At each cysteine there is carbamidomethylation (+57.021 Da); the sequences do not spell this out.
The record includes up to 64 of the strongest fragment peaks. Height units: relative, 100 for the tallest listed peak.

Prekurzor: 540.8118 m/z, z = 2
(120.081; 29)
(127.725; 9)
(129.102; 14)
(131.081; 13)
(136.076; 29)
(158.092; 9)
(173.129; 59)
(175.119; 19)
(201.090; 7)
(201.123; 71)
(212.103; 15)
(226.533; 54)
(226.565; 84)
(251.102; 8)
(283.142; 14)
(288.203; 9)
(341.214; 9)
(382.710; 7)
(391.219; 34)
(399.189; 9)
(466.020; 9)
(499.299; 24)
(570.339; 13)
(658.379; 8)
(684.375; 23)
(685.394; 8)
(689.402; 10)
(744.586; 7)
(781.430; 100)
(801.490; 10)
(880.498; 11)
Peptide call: SIVPNAPNLR (confidence 0.99)
Molecular formula: C47H81N15O14
Error: +0.3 ppm
Matched intensity: 56%
Bonds covered: 7 of 9
Measured neutral mass: 1079.609 Da
Order not fixed by the main ion series: S1-I2, P7-N8
Peak annotations: 175.119 = y1; 288.203 = y2; 499.299 = y4; 570.339 = y5; 684.375 = y6; 781.430 = y7; 391.219 = y7 2+; 880.498 = y8; 201.123 = b2; 158.092 = y1-NH3; 382.710 = y7-NH3 2+; 173.129 = a2; 212.103 = internal-PN; 283.142 = internal-PNA

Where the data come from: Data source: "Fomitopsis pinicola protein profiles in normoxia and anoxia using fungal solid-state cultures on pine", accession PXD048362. The biological material was derived from Fomitopsis pinicola. Protease for the digest: trypsin. The instrument was Orbitrap Exploris 480.